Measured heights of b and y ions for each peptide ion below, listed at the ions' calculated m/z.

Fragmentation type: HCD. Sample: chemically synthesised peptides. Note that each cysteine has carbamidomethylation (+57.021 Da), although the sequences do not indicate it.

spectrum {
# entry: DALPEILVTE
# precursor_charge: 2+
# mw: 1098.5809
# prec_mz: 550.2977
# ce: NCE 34
148.060  100 (y1)
187.071  55 (b2)
249.108  56 (y2)
300.155  9 (b3)
348.177  2 (y3)
461.261  4 (y4)
526.251  5 (b5)
574.345  3 (y5)
639.335  8 (b6)
752.419  4 (b7)
800.440  4 (y7)
}

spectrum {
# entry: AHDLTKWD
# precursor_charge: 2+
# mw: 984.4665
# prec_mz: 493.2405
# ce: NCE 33
209.103  100 (b2)
320.124  18 (y2)
324.130  43 (b3)
426.722  5 (b7^2)
437.214  15 (b4)
448.219  14 (y3)
457.722  41 (y7^2)
538.262  11 (b5)
549.267  7 (y4)
662.351  7 (y5)
666.357  9 (b6)
777.378  18 (y6)
}

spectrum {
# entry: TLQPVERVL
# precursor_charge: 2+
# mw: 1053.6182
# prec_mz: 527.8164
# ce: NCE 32
132.102  1 (y1)
215.139  13 (b2)
231.170  1 (y2)
343.198  4 (b3)
356.721  6 (y6^2)
387.271  4 (y3)
516.314  7 (y4)
615.382  7 (y5)
712.435  100 (y6)
824.462  3 (b7)
840.494  17 (y7)
}

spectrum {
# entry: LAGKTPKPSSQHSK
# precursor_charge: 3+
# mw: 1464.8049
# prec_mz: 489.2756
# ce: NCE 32
147.113  18 (y1)
185.128  36 (b2)
234.145  25 (y2)
242.150  6 (b3)
370.245  8 (b4)
371.204  13 (y3)
385.693  58 (y7^2)
449.741  8 (y8^2)
471.293  20 (b5)
498.267  23 (y9^2)
548.791  40 (y10^2)
586.294  20 (y5)
612.838  14 (y11^2)
641.349  87 (y12^2)
673.326  25 (y6)
676.868  100 (y13^2)
770.379  94 (y7)
995.527  42 (y9)
1096.575  8 (y10)
}

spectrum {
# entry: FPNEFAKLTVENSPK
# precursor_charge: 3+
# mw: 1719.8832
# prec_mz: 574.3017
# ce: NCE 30
147.113  13 (y1)
244.166  30 (y2)
245.128  14 (b2)
331.198  8 (y3)
337.179  3 (y6^2)
359.171  4 (b3)
387.703  3 (y7^2)
445.241  16 (y4)
474.253  6 (b8^2)
488.214  14 (b4)
508.293  9 (y9^2)
524.777  4 (b9^2)
543.811  6 (y10^2)
574.311  100 (b10^2)
617.346  19 (y11^2)
635.282  4 (b5)
673.352  40 (y6)
681.867  19 (y12^2)
706.320  10 (b6)
738.888  62 (y13^2)
774.399  56 (y7)
787.415  64 (y14^2)
834.414  8 (b7)
887.483  23 (y8)
947.499  3 (b8)
1015.578  6 (y9)
1086.615  5 (y10)
1233.684  3 (y11)
}